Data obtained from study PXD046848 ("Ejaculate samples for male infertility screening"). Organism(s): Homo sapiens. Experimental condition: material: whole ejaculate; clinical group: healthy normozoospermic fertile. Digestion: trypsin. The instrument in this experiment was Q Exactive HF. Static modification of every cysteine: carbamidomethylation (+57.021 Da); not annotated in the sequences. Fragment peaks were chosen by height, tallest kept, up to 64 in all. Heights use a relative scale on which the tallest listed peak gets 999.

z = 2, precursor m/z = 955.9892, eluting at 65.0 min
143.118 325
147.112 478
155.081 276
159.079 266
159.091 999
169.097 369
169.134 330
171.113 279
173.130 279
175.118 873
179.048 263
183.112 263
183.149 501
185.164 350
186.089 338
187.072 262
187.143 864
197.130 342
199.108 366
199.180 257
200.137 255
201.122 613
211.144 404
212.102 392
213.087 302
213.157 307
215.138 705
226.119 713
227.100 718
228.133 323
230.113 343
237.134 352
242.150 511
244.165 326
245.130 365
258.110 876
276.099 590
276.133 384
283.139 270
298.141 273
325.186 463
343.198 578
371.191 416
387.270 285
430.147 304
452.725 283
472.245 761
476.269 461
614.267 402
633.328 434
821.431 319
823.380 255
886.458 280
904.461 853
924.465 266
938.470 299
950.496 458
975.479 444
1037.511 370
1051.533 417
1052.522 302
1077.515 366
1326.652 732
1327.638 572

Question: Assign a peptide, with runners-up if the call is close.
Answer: TLQEIFQTEMTIESIK
Certainty: secure, 99%

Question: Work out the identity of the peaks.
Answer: 187.143 a2; 472.245 b4; 1326.652 y11; 215.138 b2; 343.198 b3; 147.112 y1; 325.186 b3-H2O; 476.269 y4; 950.496 y8; 1051.533 y9; 371.191 int. LQE; 197.130 b2-H2O; 821.431 y7